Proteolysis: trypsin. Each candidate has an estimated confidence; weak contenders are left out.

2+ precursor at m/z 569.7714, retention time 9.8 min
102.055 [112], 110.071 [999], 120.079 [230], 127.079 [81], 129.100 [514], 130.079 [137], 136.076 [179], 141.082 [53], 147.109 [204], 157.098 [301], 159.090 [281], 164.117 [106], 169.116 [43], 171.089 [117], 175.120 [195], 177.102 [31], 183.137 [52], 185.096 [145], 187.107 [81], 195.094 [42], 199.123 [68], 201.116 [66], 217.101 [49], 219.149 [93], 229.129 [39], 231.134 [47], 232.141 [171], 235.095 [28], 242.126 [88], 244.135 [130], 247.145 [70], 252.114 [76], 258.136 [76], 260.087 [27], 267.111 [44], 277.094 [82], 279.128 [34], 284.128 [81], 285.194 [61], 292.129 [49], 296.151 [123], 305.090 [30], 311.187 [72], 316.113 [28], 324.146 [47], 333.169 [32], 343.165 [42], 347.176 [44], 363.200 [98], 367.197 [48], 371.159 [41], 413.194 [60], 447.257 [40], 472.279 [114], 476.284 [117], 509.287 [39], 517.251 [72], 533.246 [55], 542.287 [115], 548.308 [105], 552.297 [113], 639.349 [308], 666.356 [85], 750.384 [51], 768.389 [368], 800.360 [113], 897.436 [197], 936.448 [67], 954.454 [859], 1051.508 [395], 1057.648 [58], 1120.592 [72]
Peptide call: SPGEEYLTSR (0.99)
Modifications: none | Mass error: -1.7 ppm | Bonds covered: 8 of 9 | Precursor neutral mass: 1137.528 Da
Fragment ions: 175.120: y(1) | 363.200: y(3) | 476.284: y(4) | 639.349: y(5) | 768.389: y(6) | 897.436: y(7) | 954.454: y(8) | 1051.508: y(9) | 185.096: b(2) | 371.159: b(4) | 750.384: y(6)-H2O | 936.448: y(8)-H2O | 517.251: y(9)-H2O 2+ | 157.098: a(2) | 343.165: a(4) | 316.113: internal GEE | 102.055: E immonium | 136.076: Y immonium